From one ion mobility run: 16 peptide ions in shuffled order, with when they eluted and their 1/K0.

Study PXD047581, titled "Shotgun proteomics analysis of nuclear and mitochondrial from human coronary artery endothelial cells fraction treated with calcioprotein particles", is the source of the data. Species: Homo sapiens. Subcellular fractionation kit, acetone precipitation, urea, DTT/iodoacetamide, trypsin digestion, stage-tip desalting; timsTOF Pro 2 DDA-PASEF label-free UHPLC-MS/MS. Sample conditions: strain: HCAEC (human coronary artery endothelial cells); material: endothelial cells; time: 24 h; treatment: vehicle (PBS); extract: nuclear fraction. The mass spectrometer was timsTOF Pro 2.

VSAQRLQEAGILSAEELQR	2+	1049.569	30.8	1.198
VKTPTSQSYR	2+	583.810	8.1	0.919
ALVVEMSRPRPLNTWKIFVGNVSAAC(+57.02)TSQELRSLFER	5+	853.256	48.8	1.080
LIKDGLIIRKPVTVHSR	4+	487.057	15.8	0.854
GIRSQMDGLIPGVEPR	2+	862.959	31.5	1.139
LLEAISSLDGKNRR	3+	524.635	20.6	0.805
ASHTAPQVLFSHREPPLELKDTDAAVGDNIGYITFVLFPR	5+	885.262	49.6	1.089
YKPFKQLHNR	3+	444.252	7.8	0.790
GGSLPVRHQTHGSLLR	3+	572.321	9.9	0.857
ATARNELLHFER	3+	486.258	15.7	0.809
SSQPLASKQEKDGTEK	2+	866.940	7.2	1.075
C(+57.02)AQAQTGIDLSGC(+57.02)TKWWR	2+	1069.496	33.6	1.211
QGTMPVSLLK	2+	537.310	28.9	0.861
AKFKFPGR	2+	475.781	10.8	0.828
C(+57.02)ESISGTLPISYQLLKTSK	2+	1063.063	39.2	1.185
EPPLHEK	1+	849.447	7.4	1.110